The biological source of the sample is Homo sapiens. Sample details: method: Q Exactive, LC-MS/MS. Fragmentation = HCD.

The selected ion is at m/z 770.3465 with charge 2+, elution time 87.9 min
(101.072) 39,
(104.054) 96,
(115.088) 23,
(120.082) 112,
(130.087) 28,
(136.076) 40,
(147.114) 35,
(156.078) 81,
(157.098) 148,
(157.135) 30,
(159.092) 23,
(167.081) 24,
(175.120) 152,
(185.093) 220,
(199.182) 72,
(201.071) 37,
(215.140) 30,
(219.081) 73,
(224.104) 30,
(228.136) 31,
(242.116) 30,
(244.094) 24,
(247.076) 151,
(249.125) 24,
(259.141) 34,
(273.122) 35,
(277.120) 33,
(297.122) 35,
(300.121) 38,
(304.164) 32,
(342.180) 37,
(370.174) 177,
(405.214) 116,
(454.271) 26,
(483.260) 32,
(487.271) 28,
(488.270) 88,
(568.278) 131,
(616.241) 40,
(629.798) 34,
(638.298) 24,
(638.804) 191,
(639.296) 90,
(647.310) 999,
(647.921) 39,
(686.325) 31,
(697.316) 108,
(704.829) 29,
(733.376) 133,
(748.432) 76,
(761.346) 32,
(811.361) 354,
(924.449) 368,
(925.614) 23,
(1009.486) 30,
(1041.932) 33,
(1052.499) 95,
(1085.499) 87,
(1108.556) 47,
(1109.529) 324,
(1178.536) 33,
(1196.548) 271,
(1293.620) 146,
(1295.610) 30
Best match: MDPSGQLNEYTER
Chance of being right: 99%
Modifications: none
Calculated mass: 1538.6671 Da
Error: +7.4 ppm
Explained intensity: 76%
Bonds covered: 12 of 12
Protein's organism: Homo sapiens
Peak identities:
  647.310 y11(2+)
  924.449 y7
  811.361 y6
  1109.529 y9
  1196.548 y10
  185.093 internal PS
  638.804 y11-17(2+)
  370.174 internal PSGQ
  175.120 y1
  247.076 b2
  157.098 internal PS-28
  1293.620 y11
  568.278 y4
  405.214 y3
  697.316 y5
  104.054 immonium M
  1052.499 y8
  219.081 a2
  136.076 immonium Y
  616.241 b6
  101.072 immonium Q
  300.121 internal DPS
  273.122 internal SGQ
  1178.536 y10-18
  483.260 internal PSGQL
  761.346 parent-18(2+)
  304.164 y2
  228.136 internal LN
  242.116 internal PSG
  224.104 internal PSG-18
  704.829 y12(2+)
  167.081 internal PS-18
  244.094 internal NE
  638.298 y11-18(2+)